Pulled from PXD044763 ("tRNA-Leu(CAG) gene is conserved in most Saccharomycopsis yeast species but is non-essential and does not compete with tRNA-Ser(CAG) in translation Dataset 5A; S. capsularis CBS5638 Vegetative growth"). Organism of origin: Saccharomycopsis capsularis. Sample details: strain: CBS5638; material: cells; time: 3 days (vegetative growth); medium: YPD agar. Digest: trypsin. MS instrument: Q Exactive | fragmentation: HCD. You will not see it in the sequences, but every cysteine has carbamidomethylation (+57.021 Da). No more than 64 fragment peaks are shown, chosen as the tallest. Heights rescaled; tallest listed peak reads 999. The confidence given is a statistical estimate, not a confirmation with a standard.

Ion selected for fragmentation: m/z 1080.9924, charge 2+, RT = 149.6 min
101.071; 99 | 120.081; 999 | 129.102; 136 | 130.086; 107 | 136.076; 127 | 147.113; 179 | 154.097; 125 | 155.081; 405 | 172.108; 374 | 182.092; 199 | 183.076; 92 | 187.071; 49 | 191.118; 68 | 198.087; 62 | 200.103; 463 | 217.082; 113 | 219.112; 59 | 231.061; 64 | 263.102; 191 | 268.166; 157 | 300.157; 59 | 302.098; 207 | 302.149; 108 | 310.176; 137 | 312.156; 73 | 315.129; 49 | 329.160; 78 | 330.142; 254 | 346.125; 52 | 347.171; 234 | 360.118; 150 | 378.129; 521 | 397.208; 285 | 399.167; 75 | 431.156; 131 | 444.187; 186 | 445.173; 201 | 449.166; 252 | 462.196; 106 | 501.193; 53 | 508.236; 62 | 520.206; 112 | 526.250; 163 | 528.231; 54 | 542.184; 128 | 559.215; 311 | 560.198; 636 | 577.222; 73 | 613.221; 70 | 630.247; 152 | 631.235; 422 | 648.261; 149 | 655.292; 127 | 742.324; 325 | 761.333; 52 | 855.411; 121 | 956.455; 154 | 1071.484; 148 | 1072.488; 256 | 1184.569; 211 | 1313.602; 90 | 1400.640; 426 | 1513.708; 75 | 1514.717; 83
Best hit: QAFDDAISELDTLSEESYK (confident)
Modified residues: none; Molecular formula: C93H141N21O38; Calculated monoisotopic mass: 2159.9746 Da; Cleavages seen: 17 of 18; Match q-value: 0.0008; From protein: 14-3-3 family protein (DASC09_063320, A0AAV5QVW4); Precursor neutral mass: 2159.970 Da; Order taken from the database: Q1-A2
Identified fragments: 101.071 a1, 120.081 F immonium, 129.102 y1-18, 130.086 y1-17, 136.076 Y immonium, 147.113 y1, 172.108 a2, 182.092 b2-18, 183.076 b2-17, 187.071 internal-DA, 191.118 internal-AF-28, 200.103 b2, 217.082 internal-SE, 219.112 internal-AF, 231.061 internal-DD, 263.102 internal-FD, 300.157 internal-DAI, 302.098 internal-DDA, 310.176 y2, 329.160 b3-18, 330.142 b3-17, 346.125 internal-SEE, 347.171 b3, 378.129 internal-FDD, 397.208 y3, 444.187 b4-18, 445.173 b4-17, 449.166 internal-AFDD, 462.196 b4, 508.236 y4-18, 526.250 y4, 559.215 b5-18, 560.198 b5-17, 577.222 b5, 630.247 b6-18, 631.235 b6-17, 648.261 b6, 655.292 y5, 742.324 y6, 855.411 y7, 956.455 y8, 1071.484 y9, 1072.488 p-17^2, 1184.569 y10, 1313.602 y11, 1400.640 y12